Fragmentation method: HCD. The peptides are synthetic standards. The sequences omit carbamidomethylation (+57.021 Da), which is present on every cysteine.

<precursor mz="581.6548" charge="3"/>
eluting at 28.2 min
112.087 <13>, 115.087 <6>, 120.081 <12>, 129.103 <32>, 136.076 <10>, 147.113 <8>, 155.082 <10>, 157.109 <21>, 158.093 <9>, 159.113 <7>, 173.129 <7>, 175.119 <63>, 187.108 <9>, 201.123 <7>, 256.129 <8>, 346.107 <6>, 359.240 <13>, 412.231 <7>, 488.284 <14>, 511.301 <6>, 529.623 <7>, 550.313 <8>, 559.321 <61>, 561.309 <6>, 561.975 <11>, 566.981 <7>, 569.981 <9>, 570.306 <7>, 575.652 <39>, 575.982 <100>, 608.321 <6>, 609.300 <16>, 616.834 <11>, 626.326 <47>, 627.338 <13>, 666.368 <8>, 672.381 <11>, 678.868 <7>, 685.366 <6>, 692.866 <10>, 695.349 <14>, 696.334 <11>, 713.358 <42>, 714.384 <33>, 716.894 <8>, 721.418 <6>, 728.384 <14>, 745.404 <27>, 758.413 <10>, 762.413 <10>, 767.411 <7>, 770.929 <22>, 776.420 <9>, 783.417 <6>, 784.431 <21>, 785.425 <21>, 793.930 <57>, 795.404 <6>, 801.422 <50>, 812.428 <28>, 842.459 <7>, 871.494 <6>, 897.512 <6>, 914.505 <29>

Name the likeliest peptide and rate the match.
RPGTVDSVLSSREALR
How sure: 0.99

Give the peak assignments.
y1 +R 175.119
y3 +AL 359.240
y4 +E 488.284
y10(2+) 559.321
y11(2+) +D 616.834
y12(2+) +V 666.368
y13(2+) +T 716.894
y14(2+) +G 745.404
y15(2+) +P 793.930
y15(3+) 529.623
b4 412.231
b5 +V 511.301
b6 +D 626.326
b7 +S 713.358
b8 +V 812.428
b13(2+) 692.866
b14(2+) +A 728.384
y1-H2O 157.109
y1-NH3 158.093
y7-NH3 801.422
y8-NH3 914.505
y10-H2O(2+) 550.313
b6-H2O 608.321
b6-NH3 609.300
b7-H2O 695.349
b7-NH3 696.334
b8-NH3 795.404
a7 685.366
a8 784.431
parent-H2O(3+) 575.652
parent-NH3(3+) 575.982
int PG 155.082
int SV-CO 159.113
int TV-CO 173.129
int SV 187.108
int TV 201.123
int PGT 256.129
immonium R-NH3 112.087